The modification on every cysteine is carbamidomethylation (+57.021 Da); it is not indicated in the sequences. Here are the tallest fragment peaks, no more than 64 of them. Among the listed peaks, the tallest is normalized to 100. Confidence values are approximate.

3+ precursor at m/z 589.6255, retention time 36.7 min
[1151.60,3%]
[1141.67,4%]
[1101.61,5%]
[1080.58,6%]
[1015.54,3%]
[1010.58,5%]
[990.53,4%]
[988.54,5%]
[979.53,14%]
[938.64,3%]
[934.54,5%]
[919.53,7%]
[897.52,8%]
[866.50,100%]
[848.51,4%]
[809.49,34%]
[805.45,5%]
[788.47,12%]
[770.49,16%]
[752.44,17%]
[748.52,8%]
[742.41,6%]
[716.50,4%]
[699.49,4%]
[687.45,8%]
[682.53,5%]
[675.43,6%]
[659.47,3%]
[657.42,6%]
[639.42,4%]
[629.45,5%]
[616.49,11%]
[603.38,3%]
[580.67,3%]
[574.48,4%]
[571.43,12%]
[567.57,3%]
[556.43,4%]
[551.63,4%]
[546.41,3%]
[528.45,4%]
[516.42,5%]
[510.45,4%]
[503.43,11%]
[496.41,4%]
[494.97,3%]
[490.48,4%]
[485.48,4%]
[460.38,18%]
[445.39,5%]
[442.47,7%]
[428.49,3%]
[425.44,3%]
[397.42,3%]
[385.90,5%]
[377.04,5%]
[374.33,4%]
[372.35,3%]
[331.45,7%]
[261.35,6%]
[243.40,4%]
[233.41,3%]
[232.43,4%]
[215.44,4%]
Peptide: MEIEIATIGGYEEVGR (0.50); else MEIEIATLGGYEEVGR (0.50)
Neutral mass: 1765.855 Da
Marked peaks for the leading candidate:
- y3, 331.45
- b3, 374.33
- y4, 460.38
- y9++, 490.48
- b4, 503.43
- y5-H2O, 571.43
- b5, 616.49
- b6, 687.45
- y6, 752.44
- b7-H2O, 770.49
- b7, 788.47
- y7, 809.49
- y8-H2O, 848.51
- y8, 866.50
- y9, 979.53
- b10, 1015.54
- y10, 1080.58
- y11, 1151.60

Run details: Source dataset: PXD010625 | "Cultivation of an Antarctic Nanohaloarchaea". Experimental condition: run type: fraction series; organism: Candidatus Nanohaloarchaeum antarcticus with Halorubrum lacusprofundi (enrichment co-culture); material: cells (whole cell protein extract); extract: SDS-PAGE gel slice, in-gel trypsin digest; fraction: gel slice 52-95 kDa. enzyme=trypsin. For these measurements the instrument was Orbitrap Fusion Lumos. Fragment tolerance: 0.5 m/z.